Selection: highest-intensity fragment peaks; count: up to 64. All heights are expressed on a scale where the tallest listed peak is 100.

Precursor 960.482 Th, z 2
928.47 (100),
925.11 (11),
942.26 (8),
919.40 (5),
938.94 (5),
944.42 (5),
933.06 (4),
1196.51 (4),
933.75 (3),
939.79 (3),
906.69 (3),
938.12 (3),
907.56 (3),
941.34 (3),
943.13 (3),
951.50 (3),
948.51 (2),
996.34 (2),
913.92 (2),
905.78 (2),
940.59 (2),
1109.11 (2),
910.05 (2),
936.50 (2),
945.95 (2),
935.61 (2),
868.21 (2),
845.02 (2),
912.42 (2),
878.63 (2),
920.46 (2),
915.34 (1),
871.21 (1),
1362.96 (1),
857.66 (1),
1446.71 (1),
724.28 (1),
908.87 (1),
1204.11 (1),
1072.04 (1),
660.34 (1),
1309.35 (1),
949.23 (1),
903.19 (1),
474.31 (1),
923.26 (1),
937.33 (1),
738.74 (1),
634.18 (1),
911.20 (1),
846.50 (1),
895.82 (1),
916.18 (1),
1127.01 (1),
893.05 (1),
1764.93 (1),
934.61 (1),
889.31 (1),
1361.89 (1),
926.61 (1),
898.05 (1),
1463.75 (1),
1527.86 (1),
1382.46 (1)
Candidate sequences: {"[TMT6plex]-YM[Oxidation]ALSLQSFC[Carbamidomethyl]PTTR": "90%"}
Modifications: a TMT 6/10/11-plex tag on the N-terminus, oxidation on M2 and carbamidomethylation on C10 | Molecular formula: C81[13C]4H135N20[15N]O25S2 | Theoretical neutral mass: 1918.9484 Da | Intensity explained: 4% | Backbone bonds with an ion: 2 of 13 | Source protein: AMP deaminase 2 (AMPD2, Q01433) | Location: 200-213
Annotated peaks: 951.50 = prec-H2O 2+, 996.34 = y8, 1196.51 = y10

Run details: The sample originates from Homo sapiens. The sample: run type: fraction series; material: hiPSC-derived pancreatic endocrine cells and adult pancreatic islets (mixed in TMT pool); extract: basic pH reversed-phase peptide fraction. The peptides come from proteins digested with trypsin. Which instrument and fragmentation? Orbitrap Fusion and CID. Fragment masses are of low resolution, good to about 0.5 m/z.